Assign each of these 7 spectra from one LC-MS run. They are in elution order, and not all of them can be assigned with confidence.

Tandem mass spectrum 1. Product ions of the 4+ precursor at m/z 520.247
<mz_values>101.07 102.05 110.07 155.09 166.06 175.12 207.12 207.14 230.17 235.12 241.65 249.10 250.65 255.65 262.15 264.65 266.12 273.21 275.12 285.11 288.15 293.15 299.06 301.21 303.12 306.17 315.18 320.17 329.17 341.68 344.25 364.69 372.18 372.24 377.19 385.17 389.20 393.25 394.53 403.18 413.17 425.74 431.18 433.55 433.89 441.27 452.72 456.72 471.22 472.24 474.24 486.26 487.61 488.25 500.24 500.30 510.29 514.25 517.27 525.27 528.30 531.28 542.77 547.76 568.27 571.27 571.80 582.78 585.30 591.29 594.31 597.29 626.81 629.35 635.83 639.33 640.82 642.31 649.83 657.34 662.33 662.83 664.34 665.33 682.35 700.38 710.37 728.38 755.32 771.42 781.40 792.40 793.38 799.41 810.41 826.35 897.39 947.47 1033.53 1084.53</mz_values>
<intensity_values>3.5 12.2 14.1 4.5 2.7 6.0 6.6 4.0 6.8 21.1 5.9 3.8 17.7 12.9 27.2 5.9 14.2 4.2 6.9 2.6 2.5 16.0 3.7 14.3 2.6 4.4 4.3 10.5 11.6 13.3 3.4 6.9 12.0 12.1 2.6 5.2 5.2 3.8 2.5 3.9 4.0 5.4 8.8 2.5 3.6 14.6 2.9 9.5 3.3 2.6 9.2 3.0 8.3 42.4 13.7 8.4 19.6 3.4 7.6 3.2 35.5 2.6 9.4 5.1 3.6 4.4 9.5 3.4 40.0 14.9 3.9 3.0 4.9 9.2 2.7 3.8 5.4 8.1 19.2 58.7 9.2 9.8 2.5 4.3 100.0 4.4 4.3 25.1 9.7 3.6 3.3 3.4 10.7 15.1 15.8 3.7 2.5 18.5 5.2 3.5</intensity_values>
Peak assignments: y_6 682.35, b_5-98 657.34, y_4 488.25, y_5 585.30, b_4-98 528.30, y_2 262.15, b_6-98 728.38, internal PH 235.12, b_11-98^2+ 649.83, y_8 947.47, y_5^2+ 293.15, y_7 810.41, b_7-98 799.41, y_10^2+ 591.29, b_3-98 441.27, b_1 301.21, internal HQ 266.12, imm(H) 110.07, internal PHHQ 500.24, y_6^2+ 341.68, imm(E) 102.05, b_2 372.24, internal PHH 372.18, y_7-17 793.38, y_12^2+ iso1 662.83, b_5 755.32, y_9^2+ 542.77, y_12^2+ 662.33, y_8^2+ 474.24, b_9-98^2+ 517.27, internal HH 275.12, intact tag 230.17, internal PH-28 207.12, y_1 175.12, b_9-98 1033.53, y_11^2+ 626.81, y_6-17 665.33, a_1 273.21, internal HHQ 403.18, b_6 826.35, y_5-17 568.27, y_9 1084.53, imm(Q) 101.07, a_2 344.25, y_7-18 792.40, y_10-17^2+ 582.78, y_4-17 471.22, internal PHHQP 597.29, internal AAPH 377.19, y_10^3+ 394.53, b_7 897.39, y_6-18 664.34
Interpretation: [TMT6plex]-AAS[Phospho]SEAAPHHQPPPESR (75%); [TMT6plex]-AASS[Phospho]EAAPHHQPPPESR (20%)
The peaks do not settle the modification site.
Protein's organism: Mus musculus

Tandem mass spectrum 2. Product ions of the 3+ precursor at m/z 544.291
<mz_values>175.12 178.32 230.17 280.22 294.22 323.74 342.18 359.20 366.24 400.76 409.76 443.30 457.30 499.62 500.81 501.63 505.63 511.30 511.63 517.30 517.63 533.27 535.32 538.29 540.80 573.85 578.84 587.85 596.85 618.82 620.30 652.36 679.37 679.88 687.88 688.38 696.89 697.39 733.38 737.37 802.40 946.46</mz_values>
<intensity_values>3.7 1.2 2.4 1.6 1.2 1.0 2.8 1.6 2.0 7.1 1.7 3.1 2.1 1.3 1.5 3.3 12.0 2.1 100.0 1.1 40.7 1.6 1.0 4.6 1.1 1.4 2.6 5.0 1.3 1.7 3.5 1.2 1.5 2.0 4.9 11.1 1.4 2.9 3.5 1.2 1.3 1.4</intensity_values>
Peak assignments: precursor-98^3+ 511.63, b_4-98^2+ 400.76, b_8-98^2+ 587.85, precursor-18^3+ 538.29, y_1 175.12, y_6 620.30, y_7 733.38, y_3-17 342.18, intact tag 230.17, b_5-98^2+ 457.30, b_10-98^2+ 679.88, b_3^2+ 366.24, y_5 533.27, y_3 359.20, b_6-98^2+ 500.81, y_10-98 946.46, y_8-98 802.40, b_1^2+ 294.22, b_6-18^2+ 540.80
Interpretation: [TMT6plex]-K[TMT6plex]SGS[Phospho]ISSSPSR (98%)
Elemental formula: C59[13C]8H118N17[15N]2O25P | Protein's organism: Mus musculus

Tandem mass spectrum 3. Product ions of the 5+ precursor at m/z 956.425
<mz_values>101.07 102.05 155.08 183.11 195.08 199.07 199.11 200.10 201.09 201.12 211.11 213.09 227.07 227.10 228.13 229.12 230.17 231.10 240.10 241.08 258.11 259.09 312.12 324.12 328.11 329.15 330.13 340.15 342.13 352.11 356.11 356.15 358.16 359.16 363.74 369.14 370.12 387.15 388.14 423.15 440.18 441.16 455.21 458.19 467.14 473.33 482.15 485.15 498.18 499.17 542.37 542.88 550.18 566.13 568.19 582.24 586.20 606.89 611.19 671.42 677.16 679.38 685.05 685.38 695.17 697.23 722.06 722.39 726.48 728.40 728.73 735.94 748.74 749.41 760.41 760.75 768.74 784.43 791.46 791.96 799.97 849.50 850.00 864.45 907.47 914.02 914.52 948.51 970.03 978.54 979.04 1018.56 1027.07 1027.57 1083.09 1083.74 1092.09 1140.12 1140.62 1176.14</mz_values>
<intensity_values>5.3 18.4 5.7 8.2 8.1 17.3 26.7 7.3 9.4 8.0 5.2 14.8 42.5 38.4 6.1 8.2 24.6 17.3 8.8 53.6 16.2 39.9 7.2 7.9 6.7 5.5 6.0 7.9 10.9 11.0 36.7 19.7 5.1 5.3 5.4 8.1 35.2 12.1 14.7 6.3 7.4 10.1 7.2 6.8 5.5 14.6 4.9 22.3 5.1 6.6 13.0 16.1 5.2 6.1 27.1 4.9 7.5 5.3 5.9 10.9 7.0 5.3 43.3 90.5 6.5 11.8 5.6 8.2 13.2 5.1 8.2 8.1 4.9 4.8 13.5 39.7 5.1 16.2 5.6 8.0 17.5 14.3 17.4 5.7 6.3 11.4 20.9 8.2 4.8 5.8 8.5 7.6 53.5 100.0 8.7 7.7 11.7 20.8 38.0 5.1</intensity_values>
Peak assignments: intact tag 230.17, y_11^2+ iso1 914.52, imm(E) 102.05, y_9^2+ 799.97, y_10^2+ iso1 850.00, y_5^2+ iso1 542.88, y_2 473.33, y_10^2+ 849.50, y_4 726.48, y_5^2+ 542.37, y_11^2+ 914.02, y_7^2+ 671.42, y_12^2+ iso1 979.04, y_8^2+ 735.94, y_9-17^2+ iso1 791.96, y_5 1083.74, y_12^2+ 978.54, y_9-17^2+ 791.46, y_4^2+ 363.74, y_6^2+ 606.89, imm(Q) 101.07, y_12-17^2+ 970.03
Interpretation: [Acetyl]-MSDEETEQVEEQY[Phospho]EEEEEAQEEEEVQEEEK[TMT6plex]PRPK[TMT6plex] (50%); [Acetyl]-MS[Phospho]DEETEQVEEQYEEEEEAQEEEEVQEEEK[TMT6plex]PRPK[TMT6plex] (20%); [Acetyl]-MSDEET[Phospho]EQVEEQYEEEEEAQEEEEVQEEEK[TMT6plex]PRPK[TMT6plex] (15%)
The peaks do not settle the modification site.
Protein's organism: Mus musculus

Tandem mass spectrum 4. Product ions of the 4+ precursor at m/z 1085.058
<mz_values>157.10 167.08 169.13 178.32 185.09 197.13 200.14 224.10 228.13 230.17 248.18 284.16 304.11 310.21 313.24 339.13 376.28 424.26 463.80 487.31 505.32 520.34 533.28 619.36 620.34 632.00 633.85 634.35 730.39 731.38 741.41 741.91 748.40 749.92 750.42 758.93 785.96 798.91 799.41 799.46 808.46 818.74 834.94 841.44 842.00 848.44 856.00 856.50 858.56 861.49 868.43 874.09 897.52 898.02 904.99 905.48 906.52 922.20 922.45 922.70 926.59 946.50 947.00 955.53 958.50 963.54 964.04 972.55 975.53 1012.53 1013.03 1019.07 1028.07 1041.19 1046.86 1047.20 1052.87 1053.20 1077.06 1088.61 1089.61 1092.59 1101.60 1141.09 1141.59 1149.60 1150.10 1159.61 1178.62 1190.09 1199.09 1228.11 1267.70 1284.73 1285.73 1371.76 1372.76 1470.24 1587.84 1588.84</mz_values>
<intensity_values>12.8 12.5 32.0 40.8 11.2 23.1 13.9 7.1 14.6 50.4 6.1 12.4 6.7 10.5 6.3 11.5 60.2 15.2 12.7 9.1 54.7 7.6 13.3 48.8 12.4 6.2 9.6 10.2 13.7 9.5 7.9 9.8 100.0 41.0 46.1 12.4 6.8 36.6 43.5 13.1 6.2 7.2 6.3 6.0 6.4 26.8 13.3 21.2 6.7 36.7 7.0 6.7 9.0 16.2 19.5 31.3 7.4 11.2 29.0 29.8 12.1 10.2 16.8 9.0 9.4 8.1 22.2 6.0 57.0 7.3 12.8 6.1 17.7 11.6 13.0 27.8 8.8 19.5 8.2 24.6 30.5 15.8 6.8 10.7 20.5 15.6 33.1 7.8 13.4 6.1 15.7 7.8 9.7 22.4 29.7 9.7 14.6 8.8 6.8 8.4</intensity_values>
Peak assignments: y_4 748.40, y_1 376.28, y_6 975.53, y_2 505.32, intact tag 230.17, y_3 619.36, b_9-98^2+ iso1 750.42, b_9^2+ iso1 799.41, b_9-98^2+ 749.92, y_5 861.49, b_9^2+ 798.91, b_16-98^2+ iso1 1150.10, internal PV-28 169.13, b_11^2+ iso1 905.48, y_7 iso1 1089.61, y_9 iso1 1285.73, b_10^2+ 848.44, y_7 1088.61, internal PV 197.13, y_9 1284.73, b_11-98^2+ iso1 856.50, b_11^2+ 904.99, b_12-17^2+ 947.00, b_16-98^2+ 1149.60, internal PVLN 424.26, internal LN 228.13, y_10 iso1 1372.76, internal LN-28 200.14, y_4-18 730.39, b_11-98^2+ 856.00, b_10-98^2+ 799.46, b_13^2+ iso1 1013.03, internal PS-28 157.10, b_4-98^2+ 463.80, internal PS-18 167.08, internal SPV 284.16, b_4-98 926.59, internal PS 185.09, internal PVL 310.21, y_9-17^2+ 634.35, b_12-18^2+ 946.50, y_11-18^2+ 741.91, y_9-17 1267.70, y_10 1371.76, b_6^2+ 633.85, y_4-17 731.38, y_6-17 958.50, y_2-18 487.31, y_12 iso1 1588.84, b_13-98^2+ 963.54, b_5-98^2+ 520.34, b_12-98^2+ 906.52, b_13^2+ 1012.53, y_12 1587.84, internal SES 304.11, b_16-17^2+ 1190.09
Interpretation: [TMT6plex]-K[TMT6plex]RNS[Phospho]LESQDVLTNQEDGPSISESPVLNIENEK[TMT6plex] (98%)
Elemental formula: C172[13C]12H306N46[15N]3O68P | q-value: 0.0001 | Protein's organism: Mus musculus

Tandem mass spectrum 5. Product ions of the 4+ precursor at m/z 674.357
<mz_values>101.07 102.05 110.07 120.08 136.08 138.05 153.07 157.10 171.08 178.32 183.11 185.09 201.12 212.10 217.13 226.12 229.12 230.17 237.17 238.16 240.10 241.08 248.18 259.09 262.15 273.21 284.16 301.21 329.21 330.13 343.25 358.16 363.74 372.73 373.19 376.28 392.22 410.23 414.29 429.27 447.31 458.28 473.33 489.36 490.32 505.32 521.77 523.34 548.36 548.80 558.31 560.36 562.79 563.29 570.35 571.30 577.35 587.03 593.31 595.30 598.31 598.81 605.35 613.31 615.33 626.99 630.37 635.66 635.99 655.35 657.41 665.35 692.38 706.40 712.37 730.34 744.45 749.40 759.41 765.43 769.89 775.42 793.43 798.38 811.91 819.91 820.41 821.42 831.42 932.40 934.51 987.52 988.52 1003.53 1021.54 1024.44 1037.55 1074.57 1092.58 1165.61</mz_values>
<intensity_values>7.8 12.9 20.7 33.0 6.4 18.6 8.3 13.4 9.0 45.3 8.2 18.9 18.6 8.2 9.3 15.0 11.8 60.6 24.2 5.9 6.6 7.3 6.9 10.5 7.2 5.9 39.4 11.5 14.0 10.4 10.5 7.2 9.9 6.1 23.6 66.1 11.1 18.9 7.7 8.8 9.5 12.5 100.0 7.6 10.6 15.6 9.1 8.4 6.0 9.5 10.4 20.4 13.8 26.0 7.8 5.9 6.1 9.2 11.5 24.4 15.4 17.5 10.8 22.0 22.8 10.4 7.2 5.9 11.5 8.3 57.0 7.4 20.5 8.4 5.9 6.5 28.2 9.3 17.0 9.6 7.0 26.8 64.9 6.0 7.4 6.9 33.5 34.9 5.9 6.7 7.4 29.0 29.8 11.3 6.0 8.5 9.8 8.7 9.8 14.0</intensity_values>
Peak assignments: y_2 473.33, y_1 376.28, b_5 793.43, intact tag 230.17, y_4 657.41, internal VSP 284.16, imm(F) 120.08, y_5 744.45, b_5-18 775.42, y_2^2+ 237.17, internal PFQ 373.19, b_4 692.38, y_3 560.36, b_8 1165.61, y_4^2+ 329.21, imm(E) 102.05, b_2 458.28, b_3 605.35, b_1 343.25, internal VDD 330.13, b_7 1037.55, a_5 765.43, imm(Q) 101.07, internal VEE 358.16, internal PFQVEE 730.34, a_3 577.35, y_5^2+ 372.73
Interpretation: [TMT6plex]-IDFSTPFQVEEVDDVSPSPK[TMT6plex] (99%)
Elemental formula: C116[13C]8H190N24[15N]2O40 | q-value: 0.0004 | Protein's organism: Mus musculus

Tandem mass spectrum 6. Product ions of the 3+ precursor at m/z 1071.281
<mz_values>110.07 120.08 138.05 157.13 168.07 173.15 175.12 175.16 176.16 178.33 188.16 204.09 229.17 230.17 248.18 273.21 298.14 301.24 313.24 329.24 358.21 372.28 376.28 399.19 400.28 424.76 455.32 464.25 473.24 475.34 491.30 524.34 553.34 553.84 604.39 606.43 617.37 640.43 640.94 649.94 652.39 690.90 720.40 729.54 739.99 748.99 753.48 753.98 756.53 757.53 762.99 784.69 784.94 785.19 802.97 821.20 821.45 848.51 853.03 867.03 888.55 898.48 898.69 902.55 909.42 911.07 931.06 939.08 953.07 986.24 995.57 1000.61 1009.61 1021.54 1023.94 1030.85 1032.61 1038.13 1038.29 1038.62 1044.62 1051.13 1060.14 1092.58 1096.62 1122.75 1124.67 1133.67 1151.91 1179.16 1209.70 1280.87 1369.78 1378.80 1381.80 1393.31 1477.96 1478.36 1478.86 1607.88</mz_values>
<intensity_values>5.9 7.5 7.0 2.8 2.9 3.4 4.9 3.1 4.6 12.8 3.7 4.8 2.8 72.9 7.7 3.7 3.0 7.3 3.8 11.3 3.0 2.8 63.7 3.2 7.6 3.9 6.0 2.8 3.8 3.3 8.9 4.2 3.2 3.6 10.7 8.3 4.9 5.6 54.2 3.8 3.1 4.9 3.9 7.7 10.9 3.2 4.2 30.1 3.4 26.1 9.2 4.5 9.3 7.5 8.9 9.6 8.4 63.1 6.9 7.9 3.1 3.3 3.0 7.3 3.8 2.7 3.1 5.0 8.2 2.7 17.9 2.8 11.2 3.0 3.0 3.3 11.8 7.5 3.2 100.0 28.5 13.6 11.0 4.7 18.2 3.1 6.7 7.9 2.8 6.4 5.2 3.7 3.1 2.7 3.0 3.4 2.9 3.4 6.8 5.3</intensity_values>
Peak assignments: precursor-98^3+ 1038.62, intact tag 230.17, y_1 376.28, y_5 848.51, b_6-98^2+ 640.94, b_8-98^2+ 753.98, b_3 757.53, y_7 1096.62, y_6 995.57, b_1 329.24, b_13-98^2+ 1009.61, b_14-98^2+ 1060.14, y_3 604.39, b_8^2+ 802.97, y_2 491.30, b_5^2+ 606.43, b_12-98^2+ 953.07, b_15-98^2+ 1133.67, b_10-98^2+ 867.03, a_3 729.54, b_2 400.28, imm(F) 120.08, a_1 301.24, b_11-98^2+ 902.55, y_17-98^2+ 1179.16, internal K[TMT6plex]P 455.32, y_12 1607.88, y_8 1209.70, y_5^2+ 424.76, internal PFLD 473.24, b_6-98 1280.87, y_19-98^2+ 1393.31, internal PEAT 399.19, b_19-98^2+ 1369.78, internal PEA 298.14, y_10 1381.80, internal PFL 358.21, a_2 372.28
Interpretation: [TMT6plex]-VAK[TMT6plex]PK[TMT6plex]S[Phospho]PEPEATLTFPFLDK[TMT6plex] (99%)
Elemental formula: C136[13C]16H244N27[15N]4O41P | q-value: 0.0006 | Protein's organism: Mus musculus

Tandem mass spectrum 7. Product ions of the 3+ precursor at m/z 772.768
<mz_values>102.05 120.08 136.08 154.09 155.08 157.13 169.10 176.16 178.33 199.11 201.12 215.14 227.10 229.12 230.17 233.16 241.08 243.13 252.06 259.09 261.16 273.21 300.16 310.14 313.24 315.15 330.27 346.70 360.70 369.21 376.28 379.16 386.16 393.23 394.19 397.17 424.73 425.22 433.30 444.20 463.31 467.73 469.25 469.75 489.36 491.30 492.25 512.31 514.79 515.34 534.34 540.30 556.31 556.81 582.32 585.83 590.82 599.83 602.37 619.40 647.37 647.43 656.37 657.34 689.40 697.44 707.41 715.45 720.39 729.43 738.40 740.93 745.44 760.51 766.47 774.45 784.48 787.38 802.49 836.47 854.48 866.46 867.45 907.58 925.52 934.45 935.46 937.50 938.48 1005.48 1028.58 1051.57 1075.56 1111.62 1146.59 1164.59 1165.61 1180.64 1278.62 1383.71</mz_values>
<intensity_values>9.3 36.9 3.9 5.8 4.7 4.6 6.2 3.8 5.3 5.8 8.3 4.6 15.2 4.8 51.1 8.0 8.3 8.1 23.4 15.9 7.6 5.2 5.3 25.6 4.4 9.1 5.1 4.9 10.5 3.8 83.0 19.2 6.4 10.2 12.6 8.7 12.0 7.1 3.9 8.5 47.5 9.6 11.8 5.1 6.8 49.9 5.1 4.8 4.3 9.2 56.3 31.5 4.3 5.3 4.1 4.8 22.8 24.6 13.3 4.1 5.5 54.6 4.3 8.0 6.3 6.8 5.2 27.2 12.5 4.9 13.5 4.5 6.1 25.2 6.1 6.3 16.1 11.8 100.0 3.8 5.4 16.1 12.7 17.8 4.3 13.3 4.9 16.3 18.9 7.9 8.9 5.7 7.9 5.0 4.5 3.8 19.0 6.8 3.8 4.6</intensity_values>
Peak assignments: b_6 802.49, y_1 376.28, y_3 534.34, y_4 647.43, intact tag 230.17, y_2 463.31, imm(F) 120.08, b_5 715.45, y_5 760.51, y_6 907.58, b_6-18 784.48, b_4 602.37, imm(E) 102.05, b_3 515.34, b_8 1028.58, b_5-18 697.44, b_9-98 1111.62, b_10-18 1278.62
Interpretation: [TMT6plex]-TLASLSPET[Phospho]SLFIIASK[TMT6plex] (85%); [TMT6plex]-TLASLSPETS[Phospho]LFIIASK[TMT6plex] (15%)
The peaks do not settle the modification site.
Elemental formula: C97[13C]8H177N20[15N]2O33P | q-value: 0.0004

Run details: The sample originates from Mus musculus. enzyme=trypsin. Measured on Orbitrap Fusion Lumos.